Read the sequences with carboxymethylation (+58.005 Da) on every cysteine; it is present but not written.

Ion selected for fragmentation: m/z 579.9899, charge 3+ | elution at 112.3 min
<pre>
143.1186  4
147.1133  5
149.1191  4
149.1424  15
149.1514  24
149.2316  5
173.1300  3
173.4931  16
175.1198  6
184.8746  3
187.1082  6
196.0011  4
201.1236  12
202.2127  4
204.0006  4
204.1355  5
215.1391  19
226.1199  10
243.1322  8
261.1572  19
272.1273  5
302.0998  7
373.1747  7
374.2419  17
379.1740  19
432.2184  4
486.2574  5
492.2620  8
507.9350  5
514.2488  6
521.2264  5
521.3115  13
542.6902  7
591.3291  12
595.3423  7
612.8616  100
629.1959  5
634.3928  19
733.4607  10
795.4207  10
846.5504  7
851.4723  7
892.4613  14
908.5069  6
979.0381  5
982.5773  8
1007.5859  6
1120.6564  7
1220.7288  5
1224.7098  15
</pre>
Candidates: {"IEDGVP(+15.99)QHLVLFLGGK": "possible, 55%", "IEDGVPQH(+15.99)LVLFLGGK": "unlikely, 20%"}
Fragment assignments (best match): y1 = 147.1133; y2-NH3 = 187.1082; y2 = 204.1355; a2 = 215.1391; b2 = 243.1322; y3 = 261.1572; int DGV = 272.1273; int EDG = 302.0998; y4 = 374.2419; int P(+15.99)QH = 379.1740; a5 = 486.2574; int P(+15.99)QHL = 492.2620; b5 = 514.2488; y5 = 521.3115; int P(+15.99)QHLV = 591.3291; y11 2+ = 612.8616; y6 = 634.3928; y7 = 733.4607; y8 = 846.5504; y11 = 1224.7098

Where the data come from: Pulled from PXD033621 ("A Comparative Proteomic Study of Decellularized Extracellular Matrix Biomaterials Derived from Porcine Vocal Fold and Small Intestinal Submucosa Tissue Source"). The sample material stems from Sus scrofa. The sample: material: vocal fold; treatment: decellularized. Protease used: trypsin. The spectra were recorded on Orbitrap Fusion.